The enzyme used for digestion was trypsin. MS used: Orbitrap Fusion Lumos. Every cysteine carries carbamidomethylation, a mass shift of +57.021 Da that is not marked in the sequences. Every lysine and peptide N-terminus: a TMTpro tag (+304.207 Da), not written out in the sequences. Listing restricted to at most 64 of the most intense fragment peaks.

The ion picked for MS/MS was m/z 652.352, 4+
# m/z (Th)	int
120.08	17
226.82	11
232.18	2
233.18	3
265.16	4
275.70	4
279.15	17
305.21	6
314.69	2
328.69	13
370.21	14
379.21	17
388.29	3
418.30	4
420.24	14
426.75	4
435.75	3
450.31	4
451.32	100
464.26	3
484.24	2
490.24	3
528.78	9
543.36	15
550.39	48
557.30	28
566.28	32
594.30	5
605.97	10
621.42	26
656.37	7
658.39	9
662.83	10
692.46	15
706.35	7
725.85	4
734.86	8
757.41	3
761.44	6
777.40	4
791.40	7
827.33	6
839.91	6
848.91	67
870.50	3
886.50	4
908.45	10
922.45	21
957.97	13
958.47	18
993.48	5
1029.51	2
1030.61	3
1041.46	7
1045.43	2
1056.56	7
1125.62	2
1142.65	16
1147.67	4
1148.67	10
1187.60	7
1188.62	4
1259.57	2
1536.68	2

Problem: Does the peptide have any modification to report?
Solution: No modification to report.

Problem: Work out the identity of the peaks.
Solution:
y1+ +K 451.32
y2+ +V 550.39
y2++ 275.70
y3+ +A 621.42
y4+ +A 692.46
b1+ +D 420.24
b2+ +H 557.30
b2++ 279.15
b3+ +V 656.37
b3++ 328.69
b4+ +T 757.41
b4++ 379.21
b5+ +L 870.50
b5++ 435.75
b6++ +G 464.26
b7+ +E 1056.56
b7++ 528.78
b8+ +M 1187.60
b8++ 594.30
b9++ +H 662.83
b10++ +S 706.35
b11++ +G 734.86
b11+++ 490.24
b12++ +L 791.40
b13++ +D 848.91
b13+++ 566.28
b14++ +F 922.45
b15++ +A 957.97
b16++ +A 993.48
b4-H2O++ 370.21
b5-H2O++ 426.75
b11-H2O++ 725.85
b13-H2O++ 839.91
immonium F 120.08
whole tag 305.21
b15++ iso1 958.47

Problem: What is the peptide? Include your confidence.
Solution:
- DHVTLGEMHSGLDFAAAVK (high)
Looks chimeric with: ILDDGVLVR/2 at m/z 652.40, with y5+ 543.36, y6+ 658.39, b4+ 761.44, y8+ 886.50, b7+ 1030.61